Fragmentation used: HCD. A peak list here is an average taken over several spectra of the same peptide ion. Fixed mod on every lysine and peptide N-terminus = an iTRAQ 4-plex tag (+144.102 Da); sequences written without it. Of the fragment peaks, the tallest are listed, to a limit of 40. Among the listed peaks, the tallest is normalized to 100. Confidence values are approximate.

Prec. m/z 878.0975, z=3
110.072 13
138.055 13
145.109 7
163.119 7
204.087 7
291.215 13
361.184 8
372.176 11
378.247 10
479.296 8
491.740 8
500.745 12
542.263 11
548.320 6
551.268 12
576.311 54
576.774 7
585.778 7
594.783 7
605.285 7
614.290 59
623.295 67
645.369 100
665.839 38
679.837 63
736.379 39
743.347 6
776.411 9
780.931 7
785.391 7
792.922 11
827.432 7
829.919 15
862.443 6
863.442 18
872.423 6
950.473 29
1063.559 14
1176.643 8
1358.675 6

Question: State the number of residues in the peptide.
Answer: The peptide has 22 residues.

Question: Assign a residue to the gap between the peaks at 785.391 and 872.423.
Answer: Gap: 87.032 | Match: serine (S) | Residue mass: 87.032

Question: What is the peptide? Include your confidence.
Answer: TDLSSHSQTSGILLSSMPS[Phospho]TSK
Match confidence: 95%
Lower-ranked matches: none

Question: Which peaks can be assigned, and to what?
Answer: 645.369 y5-98, 623.295 b11^2+, 679.837 b12^2+, 614.290 b11-18^2+, 736.379 b13^2+, 950.473 y8-98, 863.442 y7-98, 1063.559 y9-98, 110.072 imm H, 291.215 y1, 500.745 b8^2+, 551.268 b9^2+, 542.263 b9-18^2+, 372.176 y5^2+, 792.922 b14^2+, 378.247 y2, 776.411 y6-98, 491.740 b8-18^2+, 1176.643 y10-98, 479.296 y3, 361.184 b2, 585.778 b10-18^2+, 145.109 cleaved tag, 827.432 b15-18^2+, 785.391 b6, 594.783 b10^2+, 548.320 y4-98, 872.423 b7, 743.347 y5, 1358.675 b12

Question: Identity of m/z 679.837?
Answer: The m/z 679.837 peak is b12^2+, meaning the first 12 residues (TDLSSHSQTSGI), charge 2+.

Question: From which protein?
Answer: Adhesion G protein-coupled receptor E1 (Adgre1, Q61549), residues 908 to 929.

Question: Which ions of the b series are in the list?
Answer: b2, b6, b7, b8, b9, b10, b11, b12, b13 and b14.

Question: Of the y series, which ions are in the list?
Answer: y1, y2, y3 and y5.